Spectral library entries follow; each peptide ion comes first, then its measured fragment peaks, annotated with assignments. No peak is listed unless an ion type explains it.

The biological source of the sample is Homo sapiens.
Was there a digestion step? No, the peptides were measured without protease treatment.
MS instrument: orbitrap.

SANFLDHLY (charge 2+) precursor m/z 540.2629
(86.097 61) (immonium L/I),
(87.056 54) (immonium N),
(88.040 7) (immonium D),
(110.072 21) (immonium H),
(120.081 20) (immonium F),
(131.082 100) (a2),
(136.076 29) (immonium Y),
(141.066 2) (b2-H2O),
(159.077 51) (b2),
(182.082 28) (y1),
(186.087 5) (internal-AN),
(223.155 3) (internal-HL-CO),
(225.098 3) (internal-DH-CO),
(234.124 18) (internal-NF-CO),
(251.151 10) (internal-HL),
(253.094 17) (internal-DH),
(262.118 5) (internal-NF),
(273.119 15) (b3),
(295.165 3) (y2),
(366.178 35) (internal-LDH),
(392.193 2) (a4),
(420.188 4) (b4),
(432.225 17) (y3),
(479.263 11) (internal-LDHL),
(513.249 7) (internal-FLDH),
(547.251 22) (y4),
(642.319 3) (y5-H2O),
(660.338 22) (y5),
(807.404 15) (y6),
(904.420 8) (y7-NH3),
(921.447 11) (y7)
Estimated confidence: 99%

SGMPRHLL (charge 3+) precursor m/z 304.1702
(70.066 7) (immonium P),
(86.097 100) (immonium L/I),
(104.053 17) (immonium M),
(110.072 8) (immonium H),
(117.066 6) (a2),
(132.102 8) (y1),
(145.062 3) (b2),
(161.075 23) (internal-GM-CO),
(189.069 3) (internal-GM),
(245.188 3) (y2),
(254.161 7) (internal-PR),
(318.204 4) (y5 2+),
(382.248 1) (y3),
(391.220 10) (internal-PRH),
(442.226 5) (internal-GMPR),
(504.307 4) (internal-PRHL),
(529.258 2) (b5),
(538.349 1) (y4),
(618.376 1) (y5-NH3),
(635.400 47) (y5),
(666.318 1) (b6),
(910.491 15) (p)
Estimated confidence: 99%

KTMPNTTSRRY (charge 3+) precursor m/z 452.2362
(101.108 2) (a1),
(104.053 3) (immonium M),
(136.076 6) (immonium Y),
(182.082 2) (y1),
(205.101 7) (internal-TM-CO),
(212.103 3) (internal-PN),
(212.140 1) (b2-H2O),
(213.124 2) (b2-NH3),
(215.086 1) (internal-TM-H2O),
(233.096 2) (internal-TM),
(338.181 1) (y2),
(392.207 2) (y6 2+),
(665.334 2) (y5-NH3),
(766.385 3) (y6-NH3),
(880.424 2) (y7-NH3),
(977.484 15) (y8-NH3),
(994.500 48) (y8),
(1108.520 2) (y9-NH3),
(1125.548 42) (y9),
(1208.588 9) (y10-H2O),
(1226.595 100) (y10),
(1354.689 10) (p)
Estimated confidence: 99%

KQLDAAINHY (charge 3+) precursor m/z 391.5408
(84.045 4) (immonium Q-NH3),
(84.081 65) (immonium K-NH3),
(86.097 100) (immonium L/I),
(88.040 8) (immonium D),
(110.072 41) (immonium H),
(120.081 13) (b2-H2O 2+),
(136.076 36) (immonium Y),
(182.081 5) (y1),
(224.113 4) (internal-NH-CO),
(239.150 5) (b2-H2O),
(240.134 7) (b2-NH3),
(252.109 29) (internal-NH),
(257.159 5) (b2),
(301.131 7) (y2-H2O),
(319.140 45) (y2),
(352.234 2) (b3-H2O),
(357.177 4) (internal-QLD),
(365.193 15) (internal-INH),
(370.245 11) (b3),
(416.157 22) (y3-NH3),
(433.185 32) (y3),
(468.246 4) (b4-NH3),
(485.273 28) (b4),
(529.240 11) (y4-NH3),
(538.296 5) (b5-H2O),
(539.286 4) (b5-NH3),
(546.266 24) (y4),
(556.311 32) (b5),
(609.336 3) (b6-H2O),
(617.300 6) (y5),
(627.348 10) (b6),
(1172.605 39) (p)
Estimated confidence: 99%

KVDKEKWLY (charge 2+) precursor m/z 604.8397
(84.080 100) (immonium K-NH3),
(86.097 29) (immonium L/I),
(101.108 7) (a1),
(136.076 25) (immonium Y),
(159.092 12) (immonium W),
(182.082 22) (y1),
(210.160 6) (b2-H2O),
(211.145 3) (b2-NH3),
(228.172 6) (b2),
(295.166 17) (y2),
(325.188 2) (b3-H2O),
(326.173 2) (b3-NH3),
(343.198 9) (b3),
(373.173 4) (internal-DKE),
(449.247 2) (b7-NH3 2+),
(471.292 2) (b4),
(472.242 2) (internal-VDKE),
(501.265 3) (internal-DKEK),
(582.321 8) (b5-H2O),
(600.334 6) (b5),
(609.342 3) (y4),
(728.435 11) (b6),
(738.379 2) (y5),
(866.479 6) (y6),
(896.504 7) (b7-H2O),
(897.494 5) (b7-NH3),
(914.502 17) (b7),
(981.510 18) (y7),
(999.598 17) (a8),
(1010.565 9) (b8-NH3),
(1027.585 33) (b8),
(1080.572 9) (y8),
(1208.675 33) (p)
Estimated confidence: 99%

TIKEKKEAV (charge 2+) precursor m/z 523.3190
(74.060 3) (a1),
(84.045 2) (immonium E-H2O),
(84.081 35) (immonium K-NH3),
(86.097 8) (immonium L/I),
(101.108 2) (immonium K),
(102.056 2) (immonium E),
(118.087 7) (y1),
(187.145 100) (a2),
(189.124 9) (y2),
(197.129 1) (b2-H2O),
(201.088 2) (internal-EA),
(215.140 15) (b2),
(240.134 6) (internal-KE-H2O),
(242.187 2) (internal-IK),
(257.197 2) (internal-KK),
(258.145 2) (internal-KE),
(300.157 2) (y3-H2O),
(368.231 2) (internal-KEK-H2O),
(386.240 6) (internal-KEK),
(446.262 8) (y4),
(472.280 5) (b4),
(514.334 5) (internal-KEKK),
(515.288 2) (internal-EKKE),
(574.358 10) (y5),
(600.377 2) (b5),
(685.390 4) (y6-H2O),
(703.402 16) (y6),
(813.486 5) (y7-H2O),
(814.466 7) (y7-NH3),
(831.495 82) (y7),
(839.506 3) (b7-H2O),
(857.512 8) (b7),
(900.557 2) (a8),
(928.550 11) (b8),
(944.589 5) (y8),
(1045.629 76) (p)
Estimated confidence: 99%